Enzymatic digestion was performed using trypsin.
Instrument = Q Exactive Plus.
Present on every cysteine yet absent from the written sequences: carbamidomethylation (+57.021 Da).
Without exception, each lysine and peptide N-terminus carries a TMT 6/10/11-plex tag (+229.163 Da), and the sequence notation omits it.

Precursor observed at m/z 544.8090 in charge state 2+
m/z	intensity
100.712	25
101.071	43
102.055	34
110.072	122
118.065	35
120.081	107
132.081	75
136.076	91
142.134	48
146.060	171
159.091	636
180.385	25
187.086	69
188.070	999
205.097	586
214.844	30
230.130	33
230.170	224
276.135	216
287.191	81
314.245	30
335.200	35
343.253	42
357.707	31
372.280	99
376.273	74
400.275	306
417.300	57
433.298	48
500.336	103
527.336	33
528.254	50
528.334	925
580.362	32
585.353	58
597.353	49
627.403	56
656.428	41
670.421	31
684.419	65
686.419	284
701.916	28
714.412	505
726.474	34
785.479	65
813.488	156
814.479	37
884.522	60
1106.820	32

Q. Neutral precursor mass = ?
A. Evaluating 2 × (m/z − 1.00728) gives 1087.603 Da.

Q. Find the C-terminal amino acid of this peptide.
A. W (tryptophan).

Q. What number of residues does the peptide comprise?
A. The peptide is 7 residues long.

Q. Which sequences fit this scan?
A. GLQWVAW
Chance of being right: 99%

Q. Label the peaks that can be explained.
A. 101.071 is imm Q, 159.091 is imm W, 187.086 is y(1)-H2O, 205.097 is y(1), 230.170 is cleaved tag, 276.135 is y(2), 287.191 is b(1), 372.280 is a(2), 400.275 is b(2), 500.336 is a(3), 528.334 is b(3), 686.419 is a(4), 714.412 is b(4), 813.488 is b(5), 884.522 is b(6)